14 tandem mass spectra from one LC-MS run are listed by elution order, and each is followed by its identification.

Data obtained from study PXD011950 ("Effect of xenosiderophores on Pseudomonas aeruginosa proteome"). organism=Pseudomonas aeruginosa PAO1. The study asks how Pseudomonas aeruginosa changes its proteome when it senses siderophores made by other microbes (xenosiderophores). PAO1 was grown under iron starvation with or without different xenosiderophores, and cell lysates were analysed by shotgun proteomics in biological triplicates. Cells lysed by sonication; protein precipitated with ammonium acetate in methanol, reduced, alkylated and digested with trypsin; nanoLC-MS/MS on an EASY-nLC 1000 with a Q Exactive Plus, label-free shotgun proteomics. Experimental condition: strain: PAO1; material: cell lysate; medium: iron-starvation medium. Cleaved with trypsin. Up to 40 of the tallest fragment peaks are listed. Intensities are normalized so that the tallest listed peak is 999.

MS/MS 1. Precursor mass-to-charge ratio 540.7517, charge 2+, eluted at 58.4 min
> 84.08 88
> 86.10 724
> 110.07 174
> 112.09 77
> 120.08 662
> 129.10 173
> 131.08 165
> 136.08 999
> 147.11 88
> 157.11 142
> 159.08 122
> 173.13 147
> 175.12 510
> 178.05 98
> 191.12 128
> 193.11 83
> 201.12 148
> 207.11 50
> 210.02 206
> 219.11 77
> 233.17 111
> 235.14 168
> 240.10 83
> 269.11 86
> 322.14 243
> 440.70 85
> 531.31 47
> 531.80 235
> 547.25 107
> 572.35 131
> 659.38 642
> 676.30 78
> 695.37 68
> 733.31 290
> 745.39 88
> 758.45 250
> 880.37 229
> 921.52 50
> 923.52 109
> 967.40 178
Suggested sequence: ISFGEQEDR, very high, 99%
Labelled peaks: 86.10 -> immonium L/I | 112.09 -> immonium R-NH3 | 120.08 -> immonium F | 157.11 -> y1-H2O | 173.13 -> a2 | 175.12 -> y1 | 201.12 -> b2 | 440.70 -> y7++ | 547.25 -> y4 | 676.30 -> y5 | 733.31 -> y6 | 880.37 -> y7 | 967.40 -> y8
Apparently also in the isolation window: SAYVSGQVIR [z=2] - 159.08 -> b2 | 322.14 -> b3 | 572.35 -> y5 | 659.38 -> y6 | 758.45 -> y7 | 921.52 -> y8

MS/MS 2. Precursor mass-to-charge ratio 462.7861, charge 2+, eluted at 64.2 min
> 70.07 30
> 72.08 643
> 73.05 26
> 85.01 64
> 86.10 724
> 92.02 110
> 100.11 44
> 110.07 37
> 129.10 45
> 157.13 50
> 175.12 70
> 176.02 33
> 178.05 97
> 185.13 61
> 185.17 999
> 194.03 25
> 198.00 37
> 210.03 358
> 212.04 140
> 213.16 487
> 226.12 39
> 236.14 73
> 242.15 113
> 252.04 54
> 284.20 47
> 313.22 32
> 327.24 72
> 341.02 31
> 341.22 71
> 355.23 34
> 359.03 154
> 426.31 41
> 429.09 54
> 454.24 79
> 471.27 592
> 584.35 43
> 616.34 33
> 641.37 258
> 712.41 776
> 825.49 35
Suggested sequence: VLAGLPQAR, very high, 99%
Labelled peaks: 70.07 -> immonium P | 72.08 -> immonium V | 86.10 -> immonium L/I | 157.13 -> int LA-CO | 175.12 -> y1 | 185.13 -> int LA | 185.17 -> a2 | 213.16 -> b2 | 226.12 -> int PQ | 236.14 -> y4++ | 242.15 -> int LAG | 284.20 -> b3 | 313.22 -> a4 | 341.22 -> b4 | 355.23 -> int LAGL | 454.24 -> y4-NH3 | 471.27 -> y4 | 584.35 -> y5 | 641.37 -> y6 | 712.41 -> y7 | 825.49 -> y8

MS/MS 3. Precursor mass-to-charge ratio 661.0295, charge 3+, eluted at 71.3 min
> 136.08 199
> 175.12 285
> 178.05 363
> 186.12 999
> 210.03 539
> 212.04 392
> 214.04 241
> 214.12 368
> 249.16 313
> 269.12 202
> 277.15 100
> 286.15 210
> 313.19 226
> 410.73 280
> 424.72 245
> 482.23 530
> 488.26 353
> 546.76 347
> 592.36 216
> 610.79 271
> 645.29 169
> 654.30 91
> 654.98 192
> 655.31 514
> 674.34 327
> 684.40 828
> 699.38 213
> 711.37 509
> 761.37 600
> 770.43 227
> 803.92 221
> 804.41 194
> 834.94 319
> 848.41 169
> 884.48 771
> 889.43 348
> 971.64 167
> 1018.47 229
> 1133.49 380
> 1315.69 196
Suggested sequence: NVVEGDPSPDGKGTLVIKR, high, 90%
Labelled peaks: 175.12 -> y1 | 186.12 -> a2 | 214.12 -> b2 | 313.19 -> b3 | 592.36 -> y11++ | 684.40 -> y13++ | 770.43 -> y15++ | 834.94 -> y16++ | 884.48 -> y17++ | 971.64 -> y9
Apparently also in the isolation window: ERPVATGHDEQSWAQNR [z=3] - 286.15 -> b2 | 488.26 -> y4 | 674.34 -> y5 | 711.37 -> b7 | 761.37 -> y6 | 889.43 -> y7 | 1018.47 -> y8 | 1133.49 -> y9

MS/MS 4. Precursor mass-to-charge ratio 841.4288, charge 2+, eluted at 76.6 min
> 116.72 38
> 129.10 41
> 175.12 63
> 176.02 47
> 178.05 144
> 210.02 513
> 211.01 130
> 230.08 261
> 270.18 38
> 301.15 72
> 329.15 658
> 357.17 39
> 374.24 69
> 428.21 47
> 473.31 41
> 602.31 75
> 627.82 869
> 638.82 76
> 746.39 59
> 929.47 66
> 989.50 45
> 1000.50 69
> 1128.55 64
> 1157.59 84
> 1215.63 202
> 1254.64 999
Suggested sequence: NDVVPPAAAESAAAGVSR, high, 90%
Labelled peaks: 175.12 -> y1 | 230.08 -> b2 | 301.15 -> a3 | 329.15 -> b3 | 428.21 -> b4 | 627.82 -> y14++ | 746.39 -> b8-H2O | 989.50 -> y11 | 1157.59 -> y13 | 1254.64 -> y14

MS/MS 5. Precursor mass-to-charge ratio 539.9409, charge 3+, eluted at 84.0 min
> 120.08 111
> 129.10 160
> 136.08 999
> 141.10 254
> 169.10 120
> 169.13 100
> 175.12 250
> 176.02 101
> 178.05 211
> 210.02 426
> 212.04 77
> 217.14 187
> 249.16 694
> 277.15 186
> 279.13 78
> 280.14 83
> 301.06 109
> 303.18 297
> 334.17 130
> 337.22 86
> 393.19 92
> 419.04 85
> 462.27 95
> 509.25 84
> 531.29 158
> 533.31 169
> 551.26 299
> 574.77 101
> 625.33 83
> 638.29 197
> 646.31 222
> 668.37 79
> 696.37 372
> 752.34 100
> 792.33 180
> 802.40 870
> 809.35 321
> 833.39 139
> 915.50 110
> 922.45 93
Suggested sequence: APPGPIYLGNSGTSMR, very high, 99%
Labelled peaks: 136.08 -> immonium Y | 141.10 -> a2 | 169.10 -> b2 | 175.12 -> y1 | 249.16 -> int IY-CO | 277.15 -> int IY | 334.17 -> int YLG | 393.19 -> y3 | 462.27 -> int PPGPI | 533.31 -> b6 | 551.26 -> y5 | 625.33 -> int PPGPIY | 638.29 -> y6 | 668.37 -> a7 | 696.37 -> b7 | 752.34 -> y7 | 792.33 -> y8-NH3 | 809.35 -> y8 | 922.45 -> y9

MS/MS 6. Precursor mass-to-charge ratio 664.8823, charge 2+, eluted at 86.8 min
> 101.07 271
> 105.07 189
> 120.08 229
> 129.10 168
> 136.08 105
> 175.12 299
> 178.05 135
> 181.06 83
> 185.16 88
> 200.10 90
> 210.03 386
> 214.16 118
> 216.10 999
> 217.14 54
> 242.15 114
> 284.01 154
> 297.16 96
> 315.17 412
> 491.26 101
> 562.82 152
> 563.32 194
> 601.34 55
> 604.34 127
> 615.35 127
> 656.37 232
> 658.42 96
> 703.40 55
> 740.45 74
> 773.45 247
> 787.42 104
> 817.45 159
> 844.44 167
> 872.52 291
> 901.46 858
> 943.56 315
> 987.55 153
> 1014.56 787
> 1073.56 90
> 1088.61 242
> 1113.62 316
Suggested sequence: VSQAAVDELLKR, very high, 99%
Labelled peaks: 101.07 -> immonium Q | 175.12 -> y1 | 242.15 -> int AAV | 297.16 -> b3-H2O | 315.17 -> b3 | 562.82 -> y10-H2O++ | 563.32 -> y10-NH3++ | 615.35 -> y11++ | 656.37 -> precursor-NH3++ | 658.42 -> y5 | 773.45 -> y6 | 872.52 -> y7 | 943.56 -> y8

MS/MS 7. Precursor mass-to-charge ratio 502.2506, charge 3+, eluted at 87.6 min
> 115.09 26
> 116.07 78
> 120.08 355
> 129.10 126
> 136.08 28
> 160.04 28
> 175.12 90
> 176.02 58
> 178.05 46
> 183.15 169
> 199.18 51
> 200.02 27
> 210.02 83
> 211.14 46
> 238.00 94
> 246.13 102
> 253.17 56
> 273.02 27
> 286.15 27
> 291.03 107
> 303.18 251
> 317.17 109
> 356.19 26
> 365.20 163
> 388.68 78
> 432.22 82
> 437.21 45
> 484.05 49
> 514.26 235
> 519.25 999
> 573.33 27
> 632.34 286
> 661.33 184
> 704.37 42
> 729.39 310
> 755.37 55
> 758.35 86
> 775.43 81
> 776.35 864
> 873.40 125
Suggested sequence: LREDFDPLSEQR, very high, 99%
Labelled peaks: 120.08 -> immonium F | 175.12 -> y1 | 183.15 -> int PL-CO | 211.14 -> int PL | 253.17 -> b2-NH3 | 286.15 -> y2-NH3 | 303.18 -> y2 | 356.19 -> y6-H2O++ | 365.20 -> y6++ | 388.68 -> b6++ | 432.22 -> y3 | 437.21 -> b7++ | 514.26 -> b4 | 519.25 -> y4 | 632.34 -> y5 | 661.33 -> b5 | 729.39 -> y6 | 758.35 -> b6-H2O | 776.35 -> b6 | 873.40 -> b7

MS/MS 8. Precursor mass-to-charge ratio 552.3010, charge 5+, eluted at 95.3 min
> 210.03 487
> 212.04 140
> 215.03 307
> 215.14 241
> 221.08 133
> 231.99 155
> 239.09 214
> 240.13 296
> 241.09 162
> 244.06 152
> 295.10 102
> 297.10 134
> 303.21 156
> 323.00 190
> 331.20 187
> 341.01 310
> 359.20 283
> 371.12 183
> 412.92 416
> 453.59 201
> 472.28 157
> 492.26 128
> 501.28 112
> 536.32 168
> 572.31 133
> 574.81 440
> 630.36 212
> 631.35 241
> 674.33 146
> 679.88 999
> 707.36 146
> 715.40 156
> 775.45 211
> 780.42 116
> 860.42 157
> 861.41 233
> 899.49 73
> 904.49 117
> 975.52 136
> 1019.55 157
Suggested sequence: NAPAAPAKPAAPAAEAPIFAAGDRVEKR, high, 90%
Labelled peaks: 240.13 -> int APA | 303.21 -> y2 | 453.59 -> y12+++ | 501.28 -> y9++ | 536.32 -> int PAAPAK | 574.81 -> y10++ | 631.35 -> y11++ | 679.88 -> y12++ | 715.40 -> y13++ | 899.49 -> y17++

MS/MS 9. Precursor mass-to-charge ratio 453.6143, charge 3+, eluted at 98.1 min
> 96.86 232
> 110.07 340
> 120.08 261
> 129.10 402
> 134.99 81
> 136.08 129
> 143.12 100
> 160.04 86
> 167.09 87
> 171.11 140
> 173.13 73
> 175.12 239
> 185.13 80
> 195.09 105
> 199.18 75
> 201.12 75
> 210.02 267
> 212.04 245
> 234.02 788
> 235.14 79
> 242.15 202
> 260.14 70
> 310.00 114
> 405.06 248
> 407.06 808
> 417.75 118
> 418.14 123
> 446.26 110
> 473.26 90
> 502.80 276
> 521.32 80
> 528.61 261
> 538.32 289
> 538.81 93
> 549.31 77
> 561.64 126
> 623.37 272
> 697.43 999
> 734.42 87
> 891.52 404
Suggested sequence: LGLAIGHPQLLAR, very high, 99%
Labelled peaks: 110.07 -> immonium H | 143.12 -> a2 | 171.11 -> b2 | 175.12 -> y1 | 242.15 -> int GLA | 417.75 -> y7++ | 446.26 -> y8++ | 502.80 -> y9++ | 538.32 -> y10++ | 623.37 -> y12++ | 697.43 -> y6 | 891.52 -> y8

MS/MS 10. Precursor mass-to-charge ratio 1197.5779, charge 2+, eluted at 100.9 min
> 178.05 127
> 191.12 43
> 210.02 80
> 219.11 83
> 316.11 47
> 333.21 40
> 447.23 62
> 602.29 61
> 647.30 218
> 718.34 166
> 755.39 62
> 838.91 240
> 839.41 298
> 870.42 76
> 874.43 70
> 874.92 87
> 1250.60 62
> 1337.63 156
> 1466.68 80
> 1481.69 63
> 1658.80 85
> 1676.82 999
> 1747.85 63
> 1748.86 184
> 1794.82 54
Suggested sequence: AFLDEAAPLESGSHVDATSYSVK, high, 90%
Labelled peaks: 191.12 -> a2 | 219.11 -> b2 | 316.11 -> int DEA | 333.21 -> y3 | 447.23 -> b4 | 647.30 -> b6 | 718.34 -> b7 | 755.39 -> y7 | 838.91 -> y16++ | 839.41 -> y16++ isotope | 870.42 -> y8 | 874.43 -> y17++ | 874.92 -> y17++ isotope | 1250.60 -> y12 | 1337.63 -> y13 | 1466.68 -> y14 | 1658.80 -> y16-H2O | 1676.82 -> y16 | 1747.85 -> y17

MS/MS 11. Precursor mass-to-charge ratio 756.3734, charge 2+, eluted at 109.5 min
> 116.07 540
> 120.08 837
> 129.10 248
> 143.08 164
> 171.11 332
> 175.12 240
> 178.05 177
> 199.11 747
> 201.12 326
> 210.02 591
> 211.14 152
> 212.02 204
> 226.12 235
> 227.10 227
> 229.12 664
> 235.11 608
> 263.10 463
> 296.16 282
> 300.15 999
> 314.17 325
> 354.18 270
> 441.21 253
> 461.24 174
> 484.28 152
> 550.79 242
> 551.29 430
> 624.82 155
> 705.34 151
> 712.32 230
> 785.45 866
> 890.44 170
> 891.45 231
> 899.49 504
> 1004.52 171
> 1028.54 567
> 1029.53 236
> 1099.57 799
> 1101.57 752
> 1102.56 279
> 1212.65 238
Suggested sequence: AAEPQQSPIEFPTP, high, 90%
Labelled peaks: 116.07 -> y1 | 120.08 -> immonium F | 143.08 -> b2 | 199.11 -> y2-H2O | 296.16 -> y3-H2O | 314.17 -> y3 | 354.18 -> int PQQ | 441.21 -> int PQQS | 461.24 -> y4 | 712.32 -> b7
Apparently also in the isolation window: DLALAENPELASLR [z=2] - 175.12 -> y1 | 229.12 -> b2 | 300.15 -> b3 | 484.28 -> b5 | 785.45 -> y7 | 899.49 -> y8 | 1028.54 -> y9 | 1099.57 -> y10

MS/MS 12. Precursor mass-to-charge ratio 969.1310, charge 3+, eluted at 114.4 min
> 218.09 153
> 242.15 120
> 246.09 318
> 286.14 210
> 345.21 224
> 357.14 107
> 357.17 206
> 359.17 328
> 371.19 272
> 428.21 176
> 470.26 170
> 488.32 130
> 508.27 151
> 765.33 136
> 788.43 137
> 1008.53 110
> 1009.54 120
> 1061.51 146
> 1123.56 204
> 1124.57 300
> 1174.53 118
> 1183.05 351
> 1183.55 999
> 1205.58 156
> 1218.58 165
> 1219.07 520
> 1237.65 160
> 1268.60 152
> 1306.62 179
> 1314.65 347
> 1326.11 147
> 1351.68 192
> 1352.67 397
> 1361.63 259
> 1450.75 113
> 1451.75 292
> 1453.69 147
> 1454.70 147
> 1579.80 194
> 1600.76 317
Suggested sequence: AIADVAPEGMNHVFFTGSGSEANDTVLR, high, 90%
Labelled peaks: 286.14 -> int ADV | 357.17 -> int ADVA | 371.19 -> b4 | 470.26 -> b5 | 488.32 -> y4 | 788.43 -> y7 | 1061.51 -> y10 | 1174.53 -> y22-NH3++ | 1183.05 -> y22++ | 1205.58 -> y12 | 1218.58 -> y23++ | 1306.62 -> y13 | 1453.69 -> y14 | 1454.70 -> y14 isotope | 1600.76 -> y15

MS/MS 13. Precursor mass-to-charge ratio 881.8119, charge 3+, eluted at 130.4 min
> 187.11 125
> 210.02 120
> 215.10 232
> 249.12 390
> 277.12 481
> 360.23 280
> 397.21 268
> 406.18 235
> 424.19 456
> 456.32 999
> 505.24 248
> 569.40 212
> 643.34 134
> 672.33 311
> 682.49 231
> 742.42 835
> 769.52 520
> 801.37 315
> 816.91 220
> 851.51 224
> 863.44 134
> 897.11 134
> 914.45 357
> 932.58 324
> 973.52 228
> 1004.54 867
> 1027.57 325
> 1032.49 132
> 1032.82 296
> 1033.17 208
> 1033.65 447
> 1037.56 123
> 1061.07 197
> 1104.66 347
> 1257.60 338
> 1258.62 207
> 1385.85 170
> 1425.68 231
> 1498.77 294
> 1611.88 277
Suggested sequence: EFFVLPEAVIEENVATLPGLDGRK, high, 90%
Labelled peaks: 249.12 -> a2 | 277.12 -> b2 | 360.23 -> y3 | 397.21 -> int PEAV | 406.18 -> b3-H2O | 424.19 -> b3 | 505.24 -> b4-H2O | 742.42 -> y7 | 1004.54 -> y19++ | 1027.57 -> y10 | 1061.07 -> y20++ | 1498.77 -> y14 | 1611.88 -> y15

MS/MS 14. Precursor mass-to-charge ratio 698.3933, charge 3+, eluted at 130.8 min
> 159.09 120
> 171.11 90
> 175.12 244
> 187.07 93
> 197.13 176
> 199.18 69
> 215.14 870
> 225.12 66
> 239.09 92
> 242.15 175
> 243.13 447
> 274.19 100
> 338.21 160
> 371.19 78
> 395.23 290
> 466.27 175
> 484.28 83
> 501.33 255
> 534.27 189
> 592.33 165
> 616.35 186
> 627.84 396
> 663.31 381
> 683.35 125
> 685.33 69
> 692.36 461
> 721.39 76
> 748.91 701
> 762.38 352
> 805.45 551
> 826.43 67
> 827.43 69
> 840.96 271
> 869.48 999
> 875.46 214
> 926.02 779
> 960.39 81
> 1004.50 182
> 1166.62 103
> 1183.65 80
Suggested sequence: EILGALLEAPLELDDGLRR, very high, 99%
Labelled peaks: 171.11 -> int LG | 175.12 -> y1 | 215.14 -> a2 | 225.12 -> b2-H2O | 242.15 -> int LGA | 243.13 -> b2 | 338.21 -> b3-H2O | 395.23 -> b4-H2O | 466.27 -> b5-H2O | 484.28 -> b5 | 501.33 -> y4 | 592.33 -> y10++ | 616.35 -> y5 | 627.84 -> y11++ | 692.36 -> y12++ | 748.91 -> y13++ | 805.45 -> y14++ | 840.96 -> y15++ | 869.48 -> y16++ | 926.02 -> y17++ | 1166.62 -> y10-NH3 | 1183.65 -> y10